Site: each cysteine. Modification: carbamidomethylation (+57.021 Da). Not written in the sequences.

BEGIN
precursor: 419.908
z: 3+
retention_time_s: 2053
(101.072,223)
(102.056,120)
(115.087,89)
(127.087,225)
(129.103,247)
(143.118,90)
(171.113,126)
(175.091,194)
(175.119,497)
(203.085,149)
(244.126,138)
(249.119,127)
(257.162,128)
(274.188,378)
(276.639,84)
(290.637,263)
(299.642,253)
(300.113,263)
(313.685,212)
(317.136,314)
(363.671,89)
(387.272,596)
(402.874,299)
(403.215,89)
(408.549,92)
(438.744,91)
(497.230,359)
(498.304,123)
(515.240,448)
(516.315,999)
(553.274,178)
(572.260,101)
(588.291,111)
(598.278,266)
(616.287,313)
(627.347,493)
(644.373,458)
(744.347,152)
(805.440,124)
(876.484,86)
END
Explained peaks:
* 175.12 = y1
* 274.19 = y2
* 387.27 = y3
* 644.37 = y5
* 244.13 = b2
* 257.16 = y2-NH3
* 498.30 = y4-NH3
* 627.35 = y5-NH3
* 313.69 = y5-H2O++
* 101.07 = imm(Q)
* 102.06 = imm(E)
Putative peptide: KDQQIEQLVR selected as M+1 (more likely than not)

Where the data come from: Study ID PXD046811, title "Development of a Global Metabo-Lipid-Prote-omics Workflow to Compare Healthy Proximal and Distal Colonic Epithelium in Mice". Sample: Mus musculus. Conditions of this sample: genotype: wild type; health: healthy. The proteins were cleaved with trypsin. Measured on Q Exactive HF-X (HCD).